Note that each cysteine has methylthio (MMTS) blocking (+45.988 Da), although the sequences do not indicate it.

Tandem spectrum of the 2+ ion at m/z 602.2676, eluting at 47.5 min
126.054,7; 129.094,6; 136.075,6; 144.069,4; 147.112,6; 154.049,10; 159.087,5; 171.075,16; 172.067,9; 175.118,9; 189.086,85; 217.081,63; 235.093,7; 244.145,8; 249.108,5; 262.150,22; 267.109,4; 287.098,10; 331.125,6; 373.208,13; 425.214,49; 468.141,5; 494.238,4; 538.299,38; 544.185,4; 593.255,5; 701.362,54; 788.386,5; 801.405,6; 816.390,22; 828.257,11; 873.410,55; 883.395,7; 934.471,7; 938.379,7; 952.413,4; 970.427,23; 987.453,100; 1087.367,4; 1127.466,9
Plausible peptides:
- SENGDYLYSR (prob. 0.99)
Modifications: none
Chemical formula: C51H74N14O20
Calculated monoisotopic mass: 1202.5204 Da
Intensity explained: 75%
Bonds covered: 8 of 9
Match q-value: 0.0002
From protein: Salivary lipocalin (HPBE_LOCUS12872, A0A183FWN8)
Residues: 56-65
Protein's organism: Heligmosomoides polygyrus
Ions assigned: {"imm(Y)": 136.075, "y1": 175.118, "a2": 189.086, "b2": 217.081, "y2": 262.150, "int NGD": 287.098, "b3": 331.125, "y3": 425.214, "y4": 538.299, "y5": 701.362, "y6": 816.390, "y7": 873.410, "y8-17": 970.427, "y8": 987.453}

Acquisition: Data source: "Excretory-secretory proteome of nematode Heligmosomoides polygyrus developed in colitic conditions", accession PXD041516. In terms of species, the sample is from Heligmosomoides polygyrus bakeri. Recorded for this sample: material: excretory-secretory products; time: L4 stage (6 days post infection). Proteins were cut into peptides with trypsin. The data come from LTQ Orbitrap Elite.